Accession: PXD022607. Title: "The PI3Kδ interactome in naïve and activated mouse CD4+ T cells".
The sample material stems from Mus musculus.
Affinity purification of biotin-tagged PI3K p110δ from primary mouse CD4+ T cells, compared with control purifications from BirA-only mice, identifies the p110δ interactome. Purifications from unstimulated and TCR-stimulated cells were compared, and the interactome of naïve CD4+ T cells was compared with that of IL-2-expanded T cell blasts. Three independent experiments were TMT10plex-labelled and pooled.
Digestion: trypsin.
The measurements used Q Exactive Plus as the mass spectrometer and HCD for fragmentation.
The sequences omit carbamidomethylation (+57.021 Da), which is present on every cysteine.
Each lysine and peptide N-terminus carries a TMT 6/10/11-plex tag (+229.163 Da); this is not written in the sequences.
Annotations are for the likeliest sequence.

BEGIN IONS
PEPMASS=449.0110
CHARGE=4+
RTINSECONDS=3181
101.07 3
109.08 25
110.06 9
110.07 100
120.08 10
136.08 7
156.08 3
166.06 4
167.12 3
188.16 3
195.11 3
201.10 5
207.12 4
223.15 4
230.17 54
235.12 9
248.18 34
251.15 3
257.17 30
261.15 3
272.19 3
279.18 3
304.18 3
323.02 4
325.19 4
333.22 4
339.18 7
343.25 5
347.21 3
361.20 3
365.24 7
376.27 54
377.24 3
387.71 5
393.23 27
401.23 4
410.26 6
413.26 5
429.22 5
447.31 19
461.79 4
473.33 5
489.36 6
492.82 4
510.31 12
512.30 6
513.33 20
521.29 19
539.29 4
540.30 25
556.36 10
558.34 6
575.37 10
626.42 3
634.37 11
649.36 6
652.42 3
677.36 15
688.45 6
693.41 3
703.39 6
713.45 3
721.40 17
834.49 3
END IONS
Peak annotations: y1 376.27 | y2 447.31 | y3 575.37 | y4 688.45 | y5 2+ 413.26 | y6 2+ 461.79 | y7 2+ 510.31 | b1 393.23 | b2 540.30 | b3 677.36 | b3 2+ 339.18 | b4 2+ 387.71 | y3-NH3 558.34 | a1 365.24 | a2 512.30 | a3 649.36 | PP-CO internal 167.12 | PP internal 195.11 | HP-CO internal 207.12 | HL-CO internal 223.15 | HP internal 235.12 | HL internal 251.15 | HPPP internal 429.22 | immonium Q 101.07 | immonium H 110.07 | immonium F 120.08 | immonium Y 136.08 | cleaved tag 230.17
Likeliest peptide: YFHPPPHLQAK
Match confidence: 99%
PTMs: only the fixed ones | Formula: C81[13C]8H131N19[15N]2O18 | Explained intensity: 60% | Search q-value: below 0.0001 | Protein match: Muscleblind-like protein 3 (Mbnl3, Q8R003) | Observed mass: 1792.015 Da | Residues whose order the peaks leave open: none